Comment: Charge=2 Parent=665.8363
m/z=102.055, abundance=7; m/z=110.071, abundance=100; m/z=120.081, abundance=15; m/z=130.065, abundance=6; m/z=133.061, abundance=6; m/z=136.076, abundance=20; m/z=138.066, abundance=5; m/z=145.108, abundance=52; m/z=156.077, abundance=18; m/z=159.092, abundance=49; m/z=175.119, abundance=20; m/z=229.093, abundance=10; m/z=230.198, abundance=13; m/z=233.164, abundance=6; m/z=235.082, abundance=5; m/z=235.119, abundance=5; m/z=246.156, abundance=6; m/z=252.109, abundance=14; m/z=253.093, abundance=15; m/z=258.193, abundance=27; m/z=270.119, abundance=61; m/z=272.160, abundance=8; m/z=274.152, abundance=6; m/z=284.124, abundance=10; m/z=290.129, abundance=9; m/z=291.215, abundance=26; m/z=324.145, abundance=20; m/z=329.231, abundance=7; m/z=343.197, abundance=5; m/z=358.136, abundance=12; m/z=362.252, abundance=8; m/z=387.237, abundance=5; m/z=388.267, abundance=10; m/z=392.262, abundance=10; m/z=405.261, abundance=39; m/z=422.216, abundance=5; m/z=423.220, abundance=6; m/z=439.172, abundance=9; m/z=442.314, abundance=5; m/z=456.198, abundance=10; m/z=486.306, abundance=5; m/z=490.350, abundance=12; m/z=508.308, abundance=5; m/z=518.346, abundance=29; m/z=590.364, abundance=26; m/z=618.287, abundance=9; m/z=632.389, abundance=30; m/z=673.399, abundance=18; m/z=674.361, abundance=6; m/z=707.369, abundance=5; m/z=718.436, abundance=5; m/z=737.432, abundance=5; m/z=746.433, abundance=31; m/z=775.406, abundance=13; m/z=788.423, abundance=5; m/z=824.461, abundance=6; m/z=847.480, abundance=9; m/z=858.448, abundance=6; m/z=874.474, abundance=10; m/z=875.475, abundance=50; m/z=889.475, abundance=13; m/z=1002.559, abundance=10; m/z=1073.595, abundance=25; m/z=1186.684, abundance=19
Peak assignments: 133.061 (y1) | 270.119 (y2) | 456.198 (y3) | 258.193 (b1) | 405.261 (b2) | 518.346 (b3) | 632.389 (b4) | 746.433 (b5) | 875.475 (b6) | 252.109 (y2-H2O) | 253.093 (y2-NH3) | 439.172 (y3-NH3) | 858.448 (b6-NH3) | 230.198 (a1) | 490.350 (a3) | 718.436 (a5) | 847.480 (a6) | 229.093 (int(NN)) | 324.145 (int(WH)) | 358.136 (int(NNE)) | 102.055 (imm(E)) | 110.071 (imm(H)) | 120.081 (imm(F)) | 159.092 (imm(W)) | 145.108 (cleaved tag)
Call: (itraq4)-IFINNEWHN
Reliability: 99%
Mods: an iTRAQ 4-plex tag on the N-terminus; Chemical formula: C59[13C]3H87N16[15N]O16; Precursor mass error: -0.5 ppm; Protein match: Aldehyde dehydrogenase 1A1 (Aldh1a1, P24549); Protein positions: 23-31; Residues the ladder does not order: none

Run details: The sample derives from Mus musculus. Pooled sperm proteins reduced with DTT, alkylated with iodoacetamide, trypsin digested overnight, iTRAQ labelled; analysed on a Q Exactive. Conditions of this sample: material: sperm; itraq mix: Cmtm4 knockout and wild type. The proteins had been digested by trypsin. The experiment used Q Exactive as its mass spectrometer.